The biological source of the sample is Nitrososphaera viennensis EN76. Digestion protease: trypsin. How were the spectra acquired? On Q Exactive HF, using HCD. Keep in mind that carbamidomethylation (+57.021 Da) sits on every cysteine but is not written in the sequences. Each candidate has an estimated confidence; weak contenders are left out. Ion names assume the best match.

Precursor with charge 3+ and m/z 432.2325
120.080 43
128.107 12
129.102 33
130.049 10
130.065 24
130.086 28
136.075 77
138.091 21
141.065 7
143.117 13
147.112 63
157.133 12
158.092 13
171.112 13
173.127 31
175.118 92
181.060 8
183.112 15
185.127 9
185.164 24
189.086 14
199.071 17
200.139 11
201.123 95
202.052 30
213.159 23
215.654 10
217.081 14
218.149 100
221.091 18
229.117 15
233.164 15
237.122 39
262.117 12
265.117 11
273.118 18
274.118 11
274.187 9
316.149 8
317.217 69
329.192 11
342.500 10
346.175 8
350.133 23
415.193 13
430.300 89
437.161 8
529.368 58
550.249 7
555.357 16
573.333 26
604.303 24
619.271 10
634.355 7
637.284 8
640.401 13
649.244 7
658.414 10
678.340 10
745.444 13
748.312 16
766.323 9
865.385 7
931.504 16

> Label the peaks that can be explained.
y1 +K at 147.112; y2 +A at 218.149; y3 +V at 317.217; y4 +L at 430.300; y4^2 at 215.654; y5 +V at 529.368; y6 +E at 658.414; y7 +S at 745.444; y9 +GE at 931.504; b2 +VT at 201.123; b5 +YGE at 550.249; b6 +S at 637.284; b7 +E at 766.323; b8 +V at 865.385; y1-H2O at 129.102; y1-NH3 at 130.086; y2-H2O at 200.139; y6-H2O at 640.401; b2-H2O at 183.112; b3-H2O at 346.175; b6-H2O at 619.271; b7-H2O at 748.312; a2 at 173.127; internal VA-CO at 143.117; internal VA at 171.112; internal VL-CO at 185.164; internal ES-CO at 189.086; internal ES-H2O at 199.071; internal VL at 213.159; internal ES at 217.081; internal YG at 221.091; internal EV at 229.117; internal TY-CO at 237.122; internal TY at 265.117; internal SEV at 316.149; internal YGE at 350.133; Imm-Y at 136.075

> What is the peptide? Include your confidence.
1. VTYGESEVLVAK	0.99

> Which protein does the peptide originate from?
Stomatin-like protein (NVIE_014050, A0A060HG84), residues 228 to 239.

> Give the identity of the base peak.
The peak at m/z 218.149 is y2: the last 2 residues (AK), charge 1+.

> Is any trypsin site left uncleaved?
None present.

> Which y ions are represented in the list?
y1, y2, y3, y4, y5, y6, y7 and y9.